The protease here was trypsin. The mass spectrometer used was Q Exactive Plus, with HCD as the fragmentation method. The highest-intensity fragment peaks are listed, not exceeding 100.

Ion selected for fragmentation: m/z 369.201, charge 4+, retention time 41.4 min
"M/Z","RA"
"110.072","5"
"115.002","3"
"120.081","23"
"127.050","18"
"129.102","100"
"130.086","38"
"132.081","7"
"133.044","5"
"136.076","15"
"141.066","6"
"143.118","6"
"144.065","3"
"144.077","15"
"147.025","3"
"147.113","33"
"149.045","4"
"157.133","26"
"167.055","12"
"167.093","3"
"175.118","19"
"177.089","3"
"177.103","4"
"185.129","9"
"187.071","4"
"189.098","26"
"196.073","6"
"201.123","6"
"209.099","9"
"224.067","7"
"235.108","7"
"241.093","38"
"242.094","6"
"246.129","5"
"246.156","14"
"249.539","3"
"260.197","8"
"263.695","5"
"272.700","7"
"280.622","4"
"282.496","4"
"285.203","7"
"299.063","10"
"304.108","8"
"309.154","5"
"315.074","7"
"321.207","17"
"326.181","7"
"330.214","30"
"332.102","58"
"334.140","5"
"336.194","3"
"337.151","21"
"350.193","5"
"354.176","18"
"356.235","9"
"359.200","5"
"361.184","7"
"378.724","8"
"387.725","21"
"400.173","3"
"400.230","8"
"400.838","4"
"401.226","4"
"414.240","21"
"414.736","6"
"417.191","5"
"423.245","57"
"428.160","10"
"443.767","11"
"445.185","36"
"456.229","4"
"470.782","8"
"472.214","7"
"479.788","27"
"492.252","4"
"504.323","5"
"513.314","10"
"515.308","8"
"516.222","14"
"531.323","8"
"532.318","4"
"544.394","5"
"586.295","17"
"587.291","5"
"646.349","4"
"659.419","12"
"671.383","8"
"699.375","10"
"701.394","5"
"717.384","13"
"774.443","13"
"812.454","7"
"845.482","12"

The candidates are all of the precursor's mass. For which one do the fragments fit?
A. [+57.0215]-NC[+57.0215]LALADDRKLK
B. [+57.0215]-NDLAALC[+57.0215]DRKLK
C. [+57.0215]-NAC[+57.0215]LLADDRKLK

Option A. Matching the b and y ions to the spectrum gives 16 for A, 6 for B and 13 for C.

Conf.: fairly confident, 85%
Annotation:
  147.113 y1+
  260.197 y2+
  544.394 y4+
  272.700 y4++
  659.419 y5+
  330.214 y5++
  774.443 y6+
  387.725 y6++
  845.482 y7+
  423.245 y7++
  282.496 y7+++
  479.788 y8++
  515.308 y9++
  332.102 b2+
  445.185 b3+
  516.222 b4+
  129.102 y1-H2O+
  130.086 y1-NH3+
  321.207 y5-H2O++
  378.724 y6-H2O++
  414.240 y7-H2O++
  414.736 y7-NH3++
  470.782 y8-H2O++
  315.074 b2-NH3+
  428.160 b3-NH3+
  144.077 a1+
  304.108 a2+
  417.191 a3+
  157.133 internal LA-CO
  185.129 internal LA
  187.071 internal AD
  285.203 internal RK
  400.230 internal DRK
  513.314 internal DRKL
  133.044 imm. C(cam)